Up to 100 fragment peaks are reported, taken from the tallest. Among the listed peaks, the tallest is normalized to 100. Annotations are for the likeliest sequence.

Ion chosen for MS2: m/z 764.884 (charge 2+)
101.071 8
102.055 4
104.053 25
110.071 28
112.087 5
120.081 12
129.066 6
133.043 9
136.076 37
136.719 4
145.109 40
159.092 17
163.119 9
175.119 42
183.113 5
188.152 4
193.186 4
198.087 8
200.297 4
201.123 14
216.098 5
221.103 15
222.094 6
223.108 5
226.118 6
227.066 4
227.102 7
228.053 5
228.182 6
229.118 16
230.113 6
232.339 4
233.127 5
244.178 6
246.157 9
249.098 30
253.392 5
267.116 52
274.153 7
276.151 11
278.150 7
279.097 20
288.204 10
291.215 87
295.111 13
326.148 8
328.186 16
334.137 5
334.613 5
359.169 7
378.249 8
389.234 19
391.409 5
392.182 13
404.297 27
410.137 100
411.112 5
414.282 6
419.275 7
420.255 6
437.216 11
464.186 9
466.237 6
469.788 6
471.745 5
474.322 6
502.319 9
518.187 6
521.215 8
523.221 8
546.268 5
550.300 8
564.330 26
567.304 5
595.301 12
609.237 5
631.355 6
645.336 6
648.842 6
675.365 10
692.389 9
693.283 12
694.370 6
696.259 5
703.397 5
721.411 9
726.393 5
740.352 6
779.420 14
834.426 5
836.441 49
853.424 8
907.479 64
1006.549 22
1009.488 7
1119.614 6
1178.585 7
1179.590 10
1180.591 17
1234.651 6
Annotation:
291.215: y1+ +K(+144.10)
404.297: y2+ +L
564.330: y3+ +C(+57.02)
692.389: y4+ +Q
779.420: y5+ +S
836.441: y6+ +G
907.479: y7+ +A
1006.549: y8+ +V
1234.651: y10+ +DL
295.111: b2+ +MY
410.137: b3+ +D
523.221: b4+ +L
675.365: y4-NH3+
267.116: a2+
129.066: int(AG)
198.087: int(SQ-H2O)
201.123: int(DL-CO)
216.098: int(SQ)
229.118: int(DL)
279.097: int(YD)
328.186: int(DLV)
392.182: int(YDL)
101.071: imm. Q
104.053: imm. M
133.043: imm. C(cam)
136.076: imm. Y
145.109: intact tag
Possible peptides:
#1 MYDLVAGSQC(+57.02)LK(+144.10) (99%)
Modifications: carbamidomethylation on C10 and an iTRAQ 4-plex tag on K12
Bond coverage: 10 of 11
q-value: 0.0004
Protein match: Glycerol-3-phosphate dehydrogenase, mitochondrial (Gpd2, Q64521)
Residues: 179-190
Protein's organism: Mus musculus

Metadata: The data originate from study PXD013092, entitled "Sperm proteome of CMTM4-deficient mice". The material is from Mus musculus. Sample conditions: material: sperm; itraq mix: Cmtm4 knockout and wild type. Cleavage enzyme: trypsin. The measurements were made on Q Exactive.